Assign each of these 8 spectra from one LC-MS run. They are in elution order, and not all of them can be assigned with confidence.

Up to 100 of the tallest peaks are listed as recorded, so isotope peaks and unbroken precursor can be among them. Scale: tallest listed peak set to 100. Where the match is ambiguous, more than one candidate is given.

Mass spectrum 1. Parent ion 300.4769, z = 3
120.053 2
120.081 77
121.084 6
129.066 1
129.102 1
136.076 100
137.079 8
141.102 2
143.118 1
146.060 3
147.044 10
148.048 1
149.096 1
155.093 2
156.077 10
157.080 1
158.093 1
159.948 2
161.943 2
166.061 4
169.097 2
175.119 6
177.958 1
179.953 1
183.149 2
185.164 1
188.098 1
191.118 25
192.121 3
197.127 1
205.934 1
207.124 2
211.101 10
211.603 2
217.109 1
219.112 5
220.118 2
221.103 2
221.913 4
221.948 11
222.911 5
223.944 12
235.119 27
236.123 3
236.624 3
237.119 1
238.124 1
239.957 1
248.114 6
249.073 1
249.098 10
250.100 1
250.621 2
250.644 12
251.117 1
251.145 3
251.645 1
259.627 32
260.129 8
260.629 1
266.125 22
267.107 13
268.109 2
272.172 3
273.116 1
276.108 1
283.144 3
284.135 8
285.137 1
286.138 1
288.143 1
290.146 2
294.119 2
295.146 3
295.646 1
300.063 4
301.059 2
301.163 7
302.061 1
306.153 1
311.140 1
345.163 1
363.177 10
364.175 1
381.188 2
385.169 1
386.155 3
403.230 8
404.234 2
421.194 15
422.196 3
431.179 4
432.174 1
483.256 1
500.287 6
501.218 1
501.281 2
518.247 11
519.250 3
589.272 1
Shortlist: no reliable match
Measured neutral mass: 898.409 Da

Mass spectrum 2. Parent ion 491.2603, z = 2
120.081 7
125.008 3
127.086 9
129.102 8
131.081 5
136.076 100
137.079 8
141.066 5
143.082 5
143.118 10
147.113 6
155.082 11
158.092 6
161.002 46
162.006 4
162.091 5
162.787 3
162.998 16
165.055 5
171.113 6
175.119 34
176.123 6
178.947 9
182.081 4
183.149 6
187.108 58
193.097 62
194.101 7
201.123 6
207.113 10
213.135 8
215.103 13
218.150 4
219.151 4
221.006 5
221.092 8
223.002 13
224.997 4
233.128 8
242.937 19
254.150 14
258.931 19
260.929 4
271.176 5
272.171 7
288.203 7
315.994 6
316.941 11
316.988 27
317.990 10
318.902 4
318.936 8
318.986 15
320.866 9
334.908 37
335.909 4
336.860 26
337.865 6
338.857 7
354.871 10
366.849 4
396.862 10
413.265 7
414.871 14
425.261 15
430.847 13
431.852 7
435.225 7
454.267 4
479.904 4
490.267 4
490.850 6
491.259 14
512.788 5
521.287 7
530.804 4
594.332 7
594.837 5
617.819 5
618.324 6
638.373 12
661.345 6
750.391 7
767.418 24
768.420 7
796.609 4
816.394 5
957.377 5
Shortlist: {"DVENVHIR": "85%"}
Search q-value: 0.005; Measured neutral mass: 980.506 Da
Identified fragments: 158.092 is y1-NH3, 175.119 is y1, 176.123 is y1 13C, 187.108 is a2, 215.103 is b2, 271.176 is y2-NH3, 288.203 is y2, 425.261 is y3, 491.259 is parent(2+), 638.373 is y5, 750.391 is y6-NH3, 767.418 is y6, 768.420 is y6 13C

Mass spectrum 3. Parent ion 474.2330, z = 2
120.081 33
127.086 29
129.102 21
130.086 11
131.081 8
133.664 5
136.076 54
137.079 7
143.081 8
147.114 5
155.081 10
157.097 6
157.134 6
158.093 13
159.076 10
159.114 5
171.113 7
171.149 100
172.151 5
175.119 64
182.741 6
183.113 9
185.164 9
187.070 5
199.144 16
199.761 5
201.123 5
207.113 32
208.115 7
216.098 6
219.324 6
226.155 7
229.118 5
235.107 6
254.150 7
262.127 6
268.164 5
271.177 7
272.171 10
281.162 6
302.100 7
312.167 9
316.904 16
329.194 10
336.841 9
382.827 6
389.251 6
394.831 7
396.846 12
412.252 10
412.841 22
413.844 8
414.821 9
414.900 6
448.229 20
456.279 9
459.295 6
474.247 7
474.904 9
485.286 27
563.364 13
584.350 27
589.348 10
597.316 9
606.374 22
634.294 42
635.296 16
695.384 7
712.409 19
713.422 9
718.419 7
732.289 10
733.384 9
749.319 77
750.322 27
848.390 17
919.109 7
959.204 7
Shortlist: {"VVDGESWR": "85%"}
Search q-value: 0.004; Measured neutral mass: 946.451 Da
Identified fragments: 158.093 is y1-NH3, 171.149 is a2, 172.151 is a2 13C, 175.119 is y1, 199.144 is b2, 302.100 is internal-DGE, 448.229 is y3, 634.294 is y5, 635.296 is y5 13C, 732.289 is y6-NH3, 749.319 is y6, 750.322 is y6 13C, 848.390 is y7

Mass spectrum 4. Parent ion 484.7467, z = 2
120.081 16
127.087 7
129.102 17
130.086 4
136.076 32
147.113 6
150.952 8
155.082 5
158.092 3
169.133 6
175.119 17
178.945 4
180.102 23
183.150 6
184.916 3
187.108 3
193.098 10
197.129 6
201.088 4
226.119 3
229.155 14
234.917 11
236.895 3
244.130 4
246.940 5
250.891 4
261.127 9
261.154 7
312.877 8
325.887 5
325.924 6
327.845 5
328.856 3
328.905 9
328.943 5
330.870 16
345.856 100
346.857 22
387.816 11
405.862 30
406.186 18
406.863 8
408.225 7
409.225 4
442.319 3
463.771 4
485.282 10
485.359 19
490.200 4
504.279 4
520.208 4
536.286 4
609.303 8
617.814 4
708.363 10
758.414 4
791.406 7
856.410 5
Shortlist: {"IM[Oxidation]VSNFNK": "85%"}
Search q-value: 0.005; Measured neutral mass: 967.479 Da
Identified fragments: 120.081 is immonium F, 129.102 is y1-H2O, 130.086 is y1-NH3, 147.113 is y1, 197.129 is b2-CH4SO, 244.130 is y2-NH3, 261.127 is b2, 261.154 is y2, 408.225 is y3, 409.225 is y3 13C, 609.303 is y5, 708.363 is y6, 791.406 is y7-CH4SO

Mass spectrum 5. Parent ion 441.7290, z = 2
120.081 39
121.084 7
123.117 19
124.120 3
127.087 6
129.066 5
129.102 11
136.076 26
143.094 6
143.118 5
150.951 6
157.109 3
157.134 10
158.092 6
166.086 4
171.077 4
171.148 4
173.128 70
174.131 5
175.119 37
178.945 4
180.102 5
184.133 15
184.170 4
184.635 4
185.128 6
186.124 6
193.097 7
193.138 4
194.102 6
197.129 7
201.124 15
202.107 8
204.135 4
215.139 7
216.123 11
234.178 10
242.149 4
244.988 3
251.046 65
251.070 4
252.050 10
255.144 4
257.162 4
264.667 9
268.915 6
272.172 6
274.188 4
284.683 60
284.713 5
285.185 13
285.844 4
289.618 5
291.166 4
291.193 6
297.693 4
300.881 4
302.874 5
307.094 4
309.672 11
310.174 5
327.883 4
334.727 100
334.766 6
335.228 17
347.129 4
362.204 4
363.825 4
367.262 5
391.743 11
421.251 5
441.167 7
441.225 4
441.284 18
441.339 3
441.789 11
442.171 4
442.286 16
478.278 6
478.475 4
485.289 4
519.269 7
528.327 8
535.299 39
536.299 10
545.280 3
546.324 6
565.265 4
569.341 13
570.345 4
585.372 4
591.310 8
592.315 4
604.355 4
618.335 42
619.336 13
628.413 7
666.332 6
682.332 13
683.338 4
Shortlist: {"SLM[Oxidation]GGFVR": "95%"}
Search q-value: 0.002; Measured neutral mass: 881.443 Da
Identified fragments: 120.081 is immonium F, 121.084 is immonium F 13C, 157.109 is y1-H2O, 158.092 is y1-NH3, 173.128 is a2, 174.131 is a2 13C, 175.119 is y1, 201.124 is b2, 257.162 is y2-NH3, 274.188 is y2, 478.278 is y4, 535.299 is y5, 536.299 is y5 13C, 618.335 is y6-CH4SO, 619.336 is y6-CH4SO 13C, 682.332 is y6, 683.338 is y6 13C

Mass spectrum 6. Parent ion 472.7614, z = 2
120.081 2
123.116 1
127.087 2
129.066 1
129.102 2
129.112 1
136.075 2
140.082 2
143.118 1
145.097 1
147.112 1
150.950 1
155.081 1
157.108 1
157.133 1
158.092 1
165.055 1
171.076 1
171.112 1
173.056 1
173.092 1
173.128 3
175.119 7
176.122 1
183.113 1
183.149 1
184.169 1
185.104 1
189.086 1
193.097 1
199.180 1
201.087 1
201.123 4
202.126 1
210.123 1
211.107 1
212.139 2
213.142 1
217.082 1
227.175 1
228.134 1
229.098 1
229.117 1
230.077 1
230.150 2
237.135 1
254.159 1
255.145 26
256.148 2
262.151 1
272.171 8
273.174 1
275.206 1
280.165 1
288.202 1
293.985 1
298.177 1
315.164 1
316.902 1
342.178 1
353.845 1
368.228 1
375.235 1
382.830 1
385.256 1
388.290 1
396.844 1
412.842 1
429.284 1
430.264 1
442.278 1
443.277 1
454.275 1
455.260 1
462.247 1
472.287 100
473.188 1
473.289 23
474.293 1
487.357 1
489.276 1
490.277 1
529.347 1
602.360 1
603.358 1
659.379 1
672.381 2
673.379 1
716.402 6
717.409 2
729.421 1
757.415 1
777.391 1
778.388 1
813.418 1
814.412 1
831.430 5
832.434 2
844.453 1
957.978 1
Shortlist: {"IDGGLNLSR": "99%"}
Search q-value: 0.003; Measured neutral mass: 943.508 Da
Identified fragments: 129.112 is immonium R, 157.108 is y1-H2O, 158.092 is y1-NH3, 175.119 is y1, 176.122 is y1 13C, 201.123 is a2, 202.126 is a2 13C, 211.107 is b2-H2O, 228.134 is internal-GGL, 229.117 is b2, 230.077 is internal-DGG, 262.151 is y2, 315.164 is internal-NLS, 342.178 is internal-GGLN, 375.235 is y3, 489.276 is y4, 490.277 is y4 13C, 602.360 is y5, 659.379 is y6, 716.402 is y7, 717.409 is y7 13C, 813.418 is y8-H2O, 831.430 is y8, 832.434 is y8 13C

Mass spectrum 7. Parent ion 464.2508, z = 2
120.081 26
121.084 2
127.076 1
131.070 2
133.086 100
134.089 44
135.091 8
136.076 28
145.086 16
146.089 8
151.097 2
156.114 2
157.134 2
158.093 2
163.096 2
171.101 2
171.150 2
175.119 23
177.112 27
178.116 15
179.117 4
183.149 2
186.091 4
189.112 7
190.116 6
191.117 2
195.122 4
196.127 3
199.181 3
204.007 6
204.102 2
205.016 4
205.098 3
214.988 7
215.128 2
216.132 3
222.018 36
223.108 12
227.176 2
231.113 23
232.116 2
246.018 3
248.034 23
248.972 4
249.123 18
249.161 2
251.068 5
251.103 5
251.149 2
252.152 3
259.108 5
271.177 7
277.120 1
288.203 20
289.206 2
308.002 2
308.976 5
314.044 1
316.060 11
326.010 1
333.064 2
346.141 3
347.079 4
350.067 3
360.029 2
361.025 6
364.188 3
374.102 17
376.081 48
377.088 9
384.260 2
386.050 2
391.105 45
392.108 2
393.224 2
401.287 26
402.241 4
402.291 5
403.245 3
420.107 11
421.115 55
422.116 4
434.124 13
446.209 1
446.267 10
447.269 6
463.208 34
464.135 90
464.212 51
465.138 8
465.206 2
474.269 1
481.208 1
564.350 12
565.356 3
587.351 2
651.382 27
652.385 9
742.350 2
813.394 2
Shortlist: {"EFSYIIR": "95%"}
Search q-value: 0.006; Measured neutral mass: 926.487 Da
Identified fragments: 120.081 is immonium F, 121.084 is immonium F 13C, 136.076 is immonium Y, 158.093 is y1-NH3, 175.119 is y1, 249.123 is a2, 259.108 is b2-H2O, 271.177 is y2-NH3, 277.120 is b2, 288.203 is y2, 289.206 is y2 13C, 346.141 is b3-H2O, 364.188 is internal-SYI, 384.260 is y3-NH3, 401.287 is y3, 402.291 is y3 13C, 564.350 is y4, 565.356 is y4 13C, 651.382 is y5, 652.385 is y5 13C

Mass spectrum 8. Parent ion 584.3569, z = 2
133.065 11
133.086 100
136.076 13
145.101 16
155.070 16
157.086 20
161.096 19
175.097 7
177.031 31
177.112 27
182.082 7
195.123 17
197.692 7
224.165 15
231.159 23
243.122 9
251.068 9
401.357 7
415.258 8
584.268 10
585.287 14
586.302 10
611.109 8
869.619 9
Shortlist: unidentified
Measured neutral mass: 1166.699 Da

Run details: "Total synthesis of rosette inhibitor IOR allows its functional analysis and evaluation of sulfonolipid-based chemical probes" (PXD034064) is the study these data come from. Photoaffinity probe (7.5 µM) labelling with UV crosslinking, then click chemistry to biotin-TAMRA. Streptavidin enrichment with on-bead trypsin/Lys-C digestion, or in-gel digestion. Nano-LC on a 50 cm C18 column, DDA on Q Exactive Plus/HF. The peptides result from digestion with trypsin.